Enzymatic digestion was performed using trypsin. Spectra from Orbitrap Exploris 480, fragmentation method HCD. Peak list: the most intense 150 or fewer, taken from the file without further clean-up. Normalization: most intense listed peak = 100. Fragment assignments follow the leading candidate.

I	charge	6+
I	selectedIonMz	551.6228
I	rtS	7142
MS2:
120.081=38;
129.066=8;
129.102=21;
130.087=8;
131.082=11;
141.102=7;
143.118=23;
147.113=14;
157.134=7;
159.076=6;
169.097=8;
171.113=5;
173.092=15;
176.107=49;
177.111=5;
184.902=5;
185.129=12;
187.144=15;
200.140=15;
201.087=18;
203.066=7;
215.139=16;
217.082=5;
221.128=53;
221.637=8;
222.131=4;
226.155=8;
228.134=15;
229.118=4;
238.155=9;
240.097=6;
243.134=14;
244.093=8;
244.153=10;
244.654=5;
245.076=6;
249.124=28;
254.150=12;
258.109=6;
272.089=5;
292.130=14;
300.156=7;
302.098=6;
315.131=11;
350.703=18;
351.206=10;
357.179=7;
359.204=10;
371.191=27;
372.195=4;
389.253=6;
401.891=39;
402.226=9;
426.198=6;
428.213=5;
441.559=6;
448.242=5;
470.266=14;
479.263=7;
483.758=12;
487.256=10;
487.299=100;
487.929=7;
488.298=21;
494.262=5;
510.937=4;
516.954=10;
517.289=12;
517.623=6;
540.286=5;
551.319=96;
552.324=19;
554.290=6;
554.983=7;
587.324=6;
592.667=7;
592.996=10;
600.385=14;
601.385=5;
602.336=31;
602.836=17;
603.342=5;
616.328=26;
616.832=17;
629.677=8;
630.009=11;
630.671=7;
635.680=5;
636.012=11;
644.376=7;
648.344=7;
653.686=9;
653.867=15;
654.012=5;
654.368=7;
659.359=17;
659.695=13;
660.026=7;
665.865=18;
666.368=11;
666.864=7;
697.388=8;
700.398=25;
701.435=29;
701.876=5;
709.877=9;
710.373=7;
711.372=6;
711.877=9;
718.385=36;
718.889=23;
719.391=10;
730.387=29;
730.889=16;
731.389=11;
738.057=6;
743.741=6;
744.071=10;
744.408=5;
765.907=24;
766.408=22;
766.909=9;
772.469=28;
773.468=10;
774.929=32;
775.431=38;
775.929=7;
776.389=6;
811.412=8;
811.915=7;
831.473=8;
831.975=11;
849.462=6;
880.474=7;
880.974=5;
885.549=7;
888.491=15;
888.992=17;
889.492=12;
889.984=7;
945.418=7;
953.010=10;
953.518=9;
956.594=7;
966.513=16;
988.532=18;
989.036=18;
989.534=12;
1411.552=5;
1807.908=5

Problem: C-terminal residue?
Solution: Lysine, written K.

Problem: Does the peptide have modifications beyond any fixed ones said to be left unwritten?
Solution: No, none to report.

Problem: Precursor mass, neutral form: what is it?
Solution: The calculation (m/z − 1.00728) × 6 returns 3303.693 Da.

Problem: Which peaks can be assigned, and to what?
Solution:
mz,ion
147.11,y1+
389.25,y3+
700.40,y6+
350.70,y6++
966.51,y8+
483.76,y8++
653.87,y11++
718.39,y12++
479.26,y12+++
774.93,y13++
516.95,y13+++
831.47,y14++
888.49,y15++
592.67,y15+++
953.01,y16++
635.68,y16+++
988.53,y17++
659.36,y17+++
849.46,y23+++
243.13,b2+
371.19,b3+
470.27,b4+
945.42,b9+
129.10,y1-H2O+
130.09,y1-NH3+
709.88,y12-NH3++
215.14,a2+
228.13,internal GIG
300.16,internal EGI
302.10,internal DEG
315.13,internal AEN
357.18,internal EQV
426.20,internal PDVN
428.21,internal LAEN
351.21,y6++ M+1
372.20,b3+ M+1
517.29,y13+++ M+1
517.62,y13+++ M+2
593.00,y15+++ M+1
636.01,y16+++ M+1
654.37,y11++ M+1
659.70,y17+++ M+1
660.03,y17+++ M+2
710.37,y12-NH3++ M+1
718.89,y12++ M+1
719.39,y12++ M+2
775.43,y13++ M+1
775.93,y13++ M+2
831.98,y14++ M+1
888.99,y15++ M+1
889.49,y15++ M+2
953.52,y16++ M+1
989.04,y17++ M+1
989.53,y17++ M+2

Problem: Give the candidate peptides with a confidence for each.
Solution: LEQVSSDEGIGTLAENLLEALREHPDVNKK - almost certain, 99%

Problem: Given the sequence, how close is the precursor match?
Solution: The computed m/z is 551.6231; the error is therefore -0.5 ppm.

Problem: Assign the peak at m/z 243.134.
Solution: The ion at m/z 243.134 is b2+, corresponding to the first 2 residues (LE), charge 1+.